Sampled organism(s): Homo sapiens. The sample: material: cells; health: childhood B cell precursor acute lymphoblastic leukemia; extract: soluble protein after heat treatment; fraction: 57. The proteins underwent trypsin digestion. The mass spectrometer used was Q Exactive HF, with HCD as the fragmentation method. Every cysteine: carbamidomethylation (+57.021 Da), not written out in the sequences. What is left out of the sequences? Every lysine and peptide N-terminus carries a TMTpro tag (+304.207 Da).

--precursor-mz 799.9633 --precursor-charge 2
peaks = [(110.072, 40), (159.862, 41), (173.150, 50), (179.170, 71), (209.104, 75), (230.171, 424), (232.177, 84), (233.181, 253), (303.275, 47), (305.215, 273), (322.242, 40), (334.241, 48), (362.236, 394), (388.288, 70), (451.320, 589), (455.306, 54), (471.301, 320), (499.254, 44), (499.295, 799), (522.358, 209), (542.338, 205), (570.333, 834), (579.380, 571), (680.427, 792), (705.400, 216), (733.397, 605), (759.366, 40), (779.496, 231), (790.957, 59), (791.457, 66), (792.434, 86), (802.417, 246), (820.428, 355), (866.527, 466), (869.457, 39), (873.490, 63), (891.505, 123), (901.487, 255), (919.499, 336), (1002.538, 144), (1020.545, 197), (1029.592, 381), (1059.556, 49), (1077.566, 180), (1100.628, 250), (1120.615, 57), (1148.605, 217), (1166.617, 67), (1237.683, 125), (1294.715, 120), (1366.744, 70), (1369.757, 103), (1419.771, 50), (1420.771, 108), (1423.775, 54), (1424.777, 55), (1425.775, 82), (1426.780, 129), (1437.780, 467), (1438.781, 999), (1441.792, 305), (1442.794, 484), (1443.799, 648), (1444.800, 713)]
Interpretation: GHAYSVTGAK (high)
PTMs: only the fixed ones
Calculated monoisotopic mass: 1597.9073 Da
Mass error: +2.9 ppm
Matched intensity: 63%
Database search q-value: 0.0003
Protein match: Calpain-1 catalytic subunit (CAPN1, P07384)
Taxon: Homo sapiens
Labelled peaks:
  570.333 b3
  499.295 b2
  680.427 y4
  733.397 b4
  451.320 y1
  579.380 y3
  866.527 y6
  362.236 b1
  1029.592 y7
  820.428 b5
  919.499 b6
  471.301 a2
  305.215 cleaved tag
  901.487 b6-H2O
  1100.628 y8
  802.417 b5-H2O
  779.496 y5
  1148.605 b9
  705.400 a4
  522.358 y2
  542.338 a3
  1020.545 b7
  1077.566 b8
  1002.538 b7-H2O
  1237.683 y9
  891.505 a6
  792.434 a5
  209.104 HA internal
  791.457 precursor-NH3++
  790.957 precursor-H2O++
  1120.615 a9
  1059.556 b8-H2O
  334.241 a1
  110.072 imm. H